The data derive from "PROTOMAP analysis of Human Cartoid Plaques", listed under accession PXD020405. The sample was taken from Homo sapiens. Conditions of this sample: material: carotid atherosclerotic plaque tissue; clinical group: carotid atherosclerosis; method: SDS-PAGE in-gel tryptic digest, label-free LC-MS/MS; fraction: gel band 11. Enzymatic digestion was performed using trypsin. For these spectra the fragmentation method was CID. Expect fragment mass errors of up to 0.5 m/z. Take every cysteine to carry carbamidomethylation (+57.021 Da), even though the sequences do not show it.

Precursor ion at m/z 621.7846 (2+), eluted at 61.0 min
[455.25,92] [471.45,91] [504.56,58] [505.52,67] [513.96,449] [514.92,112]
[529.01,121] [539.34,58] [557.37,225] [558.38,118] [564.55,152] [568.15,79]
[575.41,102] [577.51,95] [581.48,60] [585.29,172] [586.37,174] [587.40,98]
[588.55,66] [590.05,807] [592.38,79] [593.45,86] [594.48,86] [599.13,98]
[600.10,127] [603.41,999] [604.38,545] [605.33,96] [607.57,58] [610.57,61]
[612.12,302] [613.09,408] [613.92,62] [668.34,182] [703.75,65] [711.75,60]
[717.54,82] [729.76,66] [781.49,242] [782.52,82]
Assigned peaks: [(539.34, "y4"), (668.34, "y5"), (781.49, "y6"), (455.25, "y7²⁺"), (529.01, "y8²⁺"), (564.55, "y9²⁺"), (575.41, "b5"), (557.37, "b5-H2O"), (613.09, "parent-H2O²⁺"), (782.52, "y6 isotope")]
Top hit: DAFKIECM[Oxidation]GR
Confidence: 99%
Molecular formula: C51H83N15O17S2
Calculated monoisotopic mass: 1241.5533 Da
Error: +1.1 ppm
Protein: Filamin-binding LIM protein 1 (FBLIM1, Q8WUP2)
Location: 317-326